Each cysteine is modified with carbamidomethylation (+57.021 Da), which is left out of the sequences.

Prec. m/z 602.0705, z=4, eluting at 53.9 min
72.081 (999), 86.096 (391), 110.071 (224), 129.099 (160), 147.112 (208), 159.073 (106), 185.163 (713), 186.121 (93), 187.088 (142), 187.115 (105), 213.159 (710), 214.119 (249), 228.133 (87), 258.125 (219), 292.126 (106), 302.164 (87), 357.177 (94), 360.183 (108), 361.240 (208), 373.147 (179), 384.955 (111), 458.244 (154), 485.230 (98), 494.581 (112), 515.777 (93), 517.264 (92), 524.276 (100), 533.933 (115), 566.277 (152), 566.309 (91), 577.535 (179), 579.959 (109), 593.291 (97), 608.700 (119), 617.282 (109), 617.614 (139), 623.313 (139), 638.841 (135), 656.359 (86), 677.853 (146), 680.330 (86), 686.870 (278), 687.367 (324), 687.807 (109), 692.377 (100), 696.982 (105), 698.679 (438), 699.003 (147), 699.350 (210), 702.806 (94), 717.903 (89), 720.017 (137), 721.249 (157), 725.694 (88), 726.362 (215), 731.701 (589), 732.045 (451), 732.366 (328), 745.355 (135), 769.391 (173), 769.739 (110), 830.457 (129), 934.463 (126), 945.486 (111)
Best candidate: unknown

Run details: Source organism: Morus alba. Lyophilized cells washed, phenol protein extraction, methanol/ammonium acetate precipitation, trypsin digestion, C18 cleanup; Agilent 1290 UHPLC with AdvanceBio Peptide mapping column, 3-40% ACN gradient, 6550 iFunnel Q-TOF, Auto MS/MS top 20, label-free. Conditions of this sample: material: suspension culture cells; extract: total protein, phenol extraction, tryptic digest; treatment: control (unelicited); time: 72 h. Protease used: trypsin. Instrument: 6550 iFunnel Q-TOF LC/MS, CID.